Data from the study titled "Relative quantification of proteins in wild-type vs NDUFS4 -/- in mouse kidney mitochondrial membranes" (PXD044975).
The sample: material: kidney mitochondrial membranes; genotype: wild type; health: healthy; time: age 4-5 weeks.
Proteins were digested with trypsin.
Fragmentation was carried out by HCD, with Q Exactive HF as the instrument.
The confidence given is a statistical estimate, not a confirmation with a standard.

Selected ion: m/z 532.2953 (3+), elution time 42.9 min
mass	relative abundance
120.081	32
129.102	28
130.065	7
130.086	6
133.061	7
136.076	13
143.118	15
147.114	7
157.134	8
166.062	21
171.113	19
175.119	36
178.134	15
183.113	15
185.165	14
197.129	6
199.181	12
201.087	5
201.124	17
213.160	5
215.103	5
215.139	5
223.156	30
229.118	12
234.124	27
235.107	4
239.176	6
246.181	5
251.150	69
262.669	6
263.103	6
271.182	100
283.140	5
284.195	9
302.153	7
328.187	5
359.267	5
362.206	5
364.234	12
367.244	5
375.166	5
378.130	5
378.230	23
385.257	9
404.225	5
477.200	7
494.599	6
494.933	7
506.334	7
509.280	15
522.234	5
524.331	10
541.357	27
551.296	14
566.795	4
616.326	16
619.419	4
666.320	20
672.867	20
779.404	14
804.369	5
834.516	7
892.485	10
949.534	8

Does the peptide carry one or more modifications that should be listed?
Nope.

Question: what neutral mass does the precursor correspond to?
1593.864 Da, from (m/z − 1.00728) × 3.

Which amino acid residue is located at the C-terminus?
It is arginine (R).

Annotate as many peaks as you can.
120.081,imm F
175.119,y1
185.165,int(IV-CO)
213.160,int(IV)
215.103,int(VD)
223.156,a2
235.107,int(DF-CO)
251.150,b2
262.669,y4-NH3^2
263.103,int(DF)
271.182,y4^2
328.187,int(IVD)
364.234,b3
367.244,int(PLR)
378.130,int(DFD)
378.230,y6^2
477.200,int(VDFD)
494.599,y12^3
494.933,y12^3+i
509.280,y8^2
524.331,y4-NH3
541.357,y4
566.795,y9^2
616.326,y10^2
672.867,y11^2

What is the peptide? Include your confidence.
LHIVDFDVDPLRR (0.99)